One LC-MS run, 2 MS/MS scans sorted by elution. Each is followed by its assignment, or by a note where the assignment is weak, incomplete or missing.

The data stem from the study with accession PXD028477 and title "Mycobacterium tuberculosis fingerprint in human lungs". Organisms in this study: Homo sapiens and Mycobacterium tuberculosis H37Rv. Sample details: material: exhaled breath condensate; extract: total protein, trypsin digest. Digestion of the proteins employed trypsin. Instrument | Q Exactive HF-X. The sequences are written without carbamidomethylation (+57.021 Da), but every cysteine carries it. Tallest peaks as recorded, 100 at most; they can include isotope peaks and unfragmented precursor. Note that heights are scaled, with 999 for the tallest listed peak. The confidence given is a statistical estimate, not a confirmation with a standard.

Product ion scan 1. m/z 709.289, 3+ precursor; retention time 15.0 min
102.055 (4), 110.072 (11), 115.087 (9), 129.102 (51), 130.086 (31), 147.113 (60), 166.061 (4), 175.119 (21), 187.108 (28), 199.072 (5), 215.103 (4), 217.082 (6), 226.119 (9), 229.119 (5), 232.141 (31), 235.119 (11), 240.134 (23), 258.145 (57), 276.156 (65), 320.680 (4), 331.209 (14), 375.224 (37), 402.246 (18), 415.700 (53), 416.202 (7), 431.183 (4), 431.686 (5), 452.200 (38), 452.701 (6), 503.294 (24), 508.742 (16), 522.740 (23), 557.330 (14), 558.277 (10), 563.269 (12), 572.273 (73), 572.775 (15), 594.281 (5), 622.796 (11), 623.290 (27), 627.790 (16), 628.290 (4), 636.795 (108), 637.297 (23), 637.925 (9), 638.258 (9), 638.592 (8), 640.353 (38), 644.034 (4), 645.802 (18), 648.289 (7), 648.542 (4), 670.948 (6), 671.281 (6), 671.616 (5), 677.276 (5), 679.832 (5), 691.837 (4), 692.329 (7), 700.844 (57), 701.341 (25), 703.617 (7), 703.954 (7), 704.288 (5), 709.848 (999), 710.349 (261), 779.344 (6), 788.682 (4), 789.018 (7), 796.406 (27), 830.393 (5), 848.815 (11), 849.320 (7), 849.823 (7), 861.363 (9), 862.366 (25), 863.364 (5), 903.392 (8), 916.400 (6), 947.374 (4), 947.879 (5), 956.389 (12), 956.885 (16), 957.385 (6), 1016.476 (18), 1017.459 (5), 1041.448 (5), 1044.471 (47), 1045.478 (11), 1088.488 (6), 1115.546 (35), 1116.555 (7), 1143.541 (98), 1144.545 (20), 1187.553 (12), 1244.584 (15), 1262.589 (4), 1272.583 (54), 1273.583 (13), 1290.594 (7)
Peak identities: none made
Matches: unknown
Neutral mass: 2124.845 Da

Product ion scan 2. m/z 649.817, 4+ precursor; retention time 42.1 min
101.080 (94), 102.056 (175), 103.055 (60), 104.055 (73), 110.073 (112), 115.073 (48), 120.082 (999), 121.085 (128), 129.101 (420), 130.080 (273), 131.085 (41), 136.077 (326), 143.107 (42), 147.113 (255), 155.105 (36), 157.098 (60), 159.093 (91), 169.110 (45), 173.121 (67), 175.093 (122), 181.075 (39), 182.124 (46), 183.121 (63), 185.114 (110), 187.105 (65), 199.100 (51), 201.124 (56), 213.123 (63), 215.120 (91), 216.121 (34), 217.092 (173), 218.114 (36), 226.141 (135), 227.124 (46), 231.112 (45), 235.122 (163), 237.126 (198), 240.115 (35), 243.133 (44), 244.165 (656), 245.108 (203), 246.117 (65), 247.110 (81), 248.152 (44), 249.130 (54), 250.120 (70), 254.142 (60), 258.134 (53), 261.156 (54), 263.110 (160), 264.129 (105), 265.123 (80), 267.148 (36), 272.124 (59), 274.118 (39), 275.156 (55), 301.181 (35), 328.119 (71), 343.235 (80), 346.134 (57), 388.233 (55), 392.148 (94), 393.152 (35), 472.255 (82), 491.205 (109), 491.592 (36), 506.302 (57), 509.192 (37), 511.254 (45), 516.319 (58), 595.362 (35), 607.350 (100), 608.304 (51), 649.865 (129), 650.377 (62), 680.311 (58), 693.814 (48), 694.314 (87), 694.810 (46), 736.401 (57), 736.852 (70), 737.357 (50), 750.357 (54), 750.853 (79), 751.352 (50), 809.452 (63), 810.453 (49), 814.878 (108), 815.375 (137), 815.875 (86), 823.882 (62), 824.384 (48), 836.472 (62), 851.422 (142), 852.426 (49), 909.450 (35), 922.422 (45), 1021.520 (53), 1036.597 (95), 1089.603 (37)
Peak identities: none made
Matches: unassigned
Neutral mass: 2595.239 Da